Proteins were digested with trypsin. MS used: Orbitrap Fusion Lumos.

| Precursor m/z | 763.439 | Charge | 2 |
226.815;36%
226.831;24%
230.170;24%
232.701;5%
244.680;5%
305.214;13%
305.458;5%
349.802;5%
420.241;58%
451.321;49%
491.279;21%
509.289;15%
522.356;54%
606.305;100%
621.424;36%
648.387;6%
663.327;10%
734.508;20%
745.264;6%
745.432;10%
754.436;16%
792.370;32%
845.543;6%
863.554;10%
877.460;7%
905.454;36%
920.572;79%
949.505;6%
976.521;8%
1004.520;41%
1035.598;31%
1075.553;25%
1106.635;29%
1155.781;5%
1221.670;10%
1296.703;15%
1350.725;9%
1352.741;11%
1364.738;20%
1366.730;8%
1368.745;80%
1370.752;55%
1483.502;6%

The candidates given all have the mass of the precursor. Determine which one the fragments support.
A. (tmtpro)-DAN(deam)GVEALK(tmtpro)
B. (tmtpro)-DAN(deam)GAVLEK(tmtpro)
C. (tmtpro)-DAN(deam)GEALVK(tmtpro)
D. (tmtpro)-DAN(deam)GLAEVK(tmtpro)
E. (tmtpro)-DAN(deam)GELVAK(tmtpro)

The answer is (tmtpro)-DAN(deam)GELVAK(tmtpro), option E. For the b and y ions, the match counts are 10 for A, 10 for B, 12 for C, 10 for D and 16 for E.

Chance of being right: 0.99
Assigned peaks:
whole tag: 305.214
b1: 420.241
y1: 451.321
b2: 491.279
y2: 522.356
b3: 606.305
y3: 621.424
b4: 663.327
y4: 734.508
p-H2O++: 754.436
b5: 792.370
y5-H2O: 845.543
y5: 863.554
a6: 877.460
b6: 905.454
y6: 920.572
a7: 976.521
b7: 1004.520
y7: 1035.598
b8: 1075.553
y8: 1106.635